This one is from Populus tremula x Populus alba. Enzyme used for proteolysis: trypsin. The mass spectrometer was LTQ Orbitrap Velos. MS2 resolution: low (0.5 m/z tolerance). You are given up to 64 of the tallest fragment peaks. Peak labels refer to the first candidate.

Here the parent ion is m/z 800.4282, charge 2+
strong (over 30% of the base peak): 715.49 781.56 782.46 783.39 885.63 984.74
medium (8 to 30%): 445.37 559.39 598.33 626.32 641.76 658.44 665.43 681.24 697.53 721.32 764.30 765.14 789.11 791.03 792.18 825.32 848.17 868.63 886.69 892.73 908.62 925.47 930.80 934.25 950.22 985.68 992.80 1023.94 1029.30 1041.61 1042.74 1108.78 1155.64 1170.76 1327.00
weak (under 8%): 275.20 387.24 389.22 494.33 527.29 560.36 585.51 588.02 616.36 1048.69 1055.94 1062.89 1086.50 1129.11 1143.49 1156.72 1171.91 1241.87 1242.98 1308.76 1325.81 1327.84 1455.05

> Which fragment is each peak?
{"275.20": "y2", "445.37": "y4", "559.39": "y5", "658.44": "y6", "885.63": "y8", "984.74": "y9", "1170.76": "y10", "1241.87": "y11", "616.36": "b6", "715.49": "b7", "1041.61": "b10", "1155.64": "b11", "1325.81": "b13", "868.63": "y8-NH3", "598.33": "b6-H2O", "925.47": "b9-NH3", "1308.76": "b13-NH3", "560.36": "y5 13C", "886.69": "y8 13C", "985.68": "y9 13C", "1042.74": "b10 13C", "1156.72": "b11 13C", "1171.91": "y10 13C"}

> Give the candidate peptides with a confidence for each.
ASAEAWVNLVNGIQK
Est. probability: 99%
Close rivals: none

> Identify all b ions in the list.
b6, b7, b10, b11 and b13.